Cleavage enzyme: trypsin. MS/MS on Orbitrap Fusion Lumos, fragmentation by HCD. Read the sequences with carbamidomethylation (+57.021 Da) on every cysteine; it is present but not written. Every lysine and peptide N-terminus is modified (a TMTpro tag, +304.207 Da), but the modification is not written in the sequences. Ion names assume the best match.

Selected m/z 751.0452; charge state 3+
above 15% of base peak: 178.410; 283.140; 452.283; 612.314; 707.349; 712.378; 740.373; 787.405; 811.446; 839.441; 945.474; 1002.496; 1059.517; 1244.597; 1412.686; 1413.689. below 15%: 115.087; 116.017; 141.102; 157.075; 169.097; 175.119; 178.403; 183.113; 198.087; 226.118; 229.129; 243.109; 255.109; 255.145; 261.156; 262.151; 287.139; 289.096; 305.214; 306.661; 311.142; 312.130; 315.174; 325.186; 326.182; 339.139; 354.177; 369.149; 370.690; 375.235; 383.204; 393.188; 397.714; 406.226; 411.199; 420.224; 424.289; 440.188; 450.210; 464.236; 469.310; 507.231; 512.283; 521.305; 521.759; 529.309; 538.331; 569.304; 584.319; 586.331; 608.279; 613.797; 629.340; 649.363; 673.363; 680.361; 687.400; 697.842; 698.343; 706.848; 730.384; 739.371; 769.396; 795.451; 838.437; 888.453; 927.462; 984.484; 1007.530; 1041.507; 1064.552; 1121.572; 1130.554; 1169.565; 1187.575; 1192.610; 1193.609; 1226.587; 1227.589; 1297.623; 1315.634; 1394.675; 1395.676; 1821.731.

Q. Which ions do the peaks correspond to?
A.
- y1+, 175.119
- y2+, 262.151
- y3+, 375.235
- y5+, 529.309
- y6+, 586.331
- y7+, 673.363
- y8+, 730.384
- y9+, 787.405
- y10+, 888.453
- y11+, 945.474
- y12+, 1002.496
- y13+, 1059.517
- y14+, 1130.554
- y15+, 1187.575
- y16+, 1244.597
- y17+, 1315.634
- y18+, 1412.686
- y18++, 706.848
- b1+, 452.283
- b2+, 612.314
- b3+, 740.373
- b4+, 839.441
- b6+, 1007.530
- b7+, 1064.552
- b8+, 1121.572
- b9+, 1192.610
- y5-NH3+, 512.283
- y6-NH3+, 569.304
- y9-H2O+, 769.396
- y11-H2O+, 927.462
- y11-H2O++, 464.236
- y12-H2O+, 984.484
- y13-H2O+, 1041.507
- y15-H2O+, 1169.565
- y16-H2O+, 1226.587
- y16-H2O++, 613.797
- y17-H2O+, 1297.623
- y18-H2O+, 1394.675
- y18-H2O++, 697.842
- a1+, 424.289
- a2+, 584.319
- a3+, 712.378
- a4+, 811.446
- internal PA-CO, 141.102
- internal PA, 169.097
- internal PAG, 226.118
- internal GGAG, 243.109
- internal PAGG, 283.140
- internal CQ, 289.096
- internal QVP, 325.186
- internal PAGGA, 354.177
- internal PAGGAG, 411.199
- tag ion, 305.214
- y18-H2O++ 13C, 698.343
- y18++ 13C, 707.349
- y16-H2O+ 13C, 1227.589
- y18-H2O+ 13C, 1395.676
- y18+ 13C, 1413.689

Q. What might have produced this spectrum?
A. FCQVPAGGAGGGTGGSGPGLSR - 99%

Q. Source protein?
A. Latent-transforming growth factor beta-binding protein 3 (LTBP3, Q9NS15), residues 139 to 160.

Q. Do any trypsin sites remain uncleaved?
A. No.

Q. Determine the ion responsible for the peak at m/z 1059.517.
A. m/z 1059.517: y13+, the last 13 residues (GGGTGGSGPGLSR), charge 1+.

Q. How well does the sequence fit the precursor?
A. Theoretical m/z = 751.0451, thus error = +0.1 ppm.